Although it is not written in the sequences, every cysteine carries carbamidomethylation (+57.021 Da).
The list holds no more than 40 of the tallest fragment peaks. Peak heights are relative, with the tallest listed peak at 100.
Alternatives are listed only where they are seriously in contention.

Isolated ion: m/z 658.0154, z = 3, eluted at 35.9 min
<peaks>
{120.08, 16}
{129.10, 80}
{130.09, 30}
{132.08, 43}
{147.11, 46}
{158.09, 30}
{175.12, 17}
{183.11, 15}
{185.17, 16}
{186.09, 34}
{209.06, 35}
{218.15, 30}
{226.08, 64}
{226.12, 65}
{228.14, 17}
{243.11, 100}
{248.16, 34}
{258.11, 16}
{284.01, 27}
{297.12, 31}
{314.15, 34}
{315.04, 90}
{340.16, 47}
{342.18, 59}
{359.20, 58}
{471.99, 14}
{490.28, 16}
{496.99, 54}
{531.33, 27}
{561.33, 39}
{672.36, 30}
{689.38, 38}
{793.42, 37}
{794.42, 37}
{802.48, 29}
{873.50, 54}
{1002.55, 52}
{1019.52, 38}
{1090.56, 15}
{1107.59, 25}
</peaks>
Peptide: KNGDIKN[+0.9840]AQEALQAIETK (0.35); or KN[+0.9840]GDIKNAQEALQAIETK (0.35); or KNGDIKNAQ[+0.9840]EALQAIETK (0.15)
The peaks do not settle the modification site.
From protein: Exportin-T (XPOT, O43592) | Residues: 311-328 | Species: Homo sapiens | Precursor neutral mass: 1971.024 Da
Ion assignments for the first candidate:
| m/z | ion |
|---|---|
| 129.10 | y1-H2O |
| 226.12 | b2-NH3 |
| 359.20 | y3-H2O |
| 873.50 | y8 |
| 1002.55 | y9 |
| 147.11 | y1 |
| 561.33 | y5 |
| 689.38 | y6 |
| 248.16 | y2 |
| 672.36 | y6-NH3 |
| 130.09 | y1-NH3 |
| 802.48 | y7 |
| 490.28 | y4 |

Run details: Material from Homo sapiens was analysed. Fragmentation method: HCD.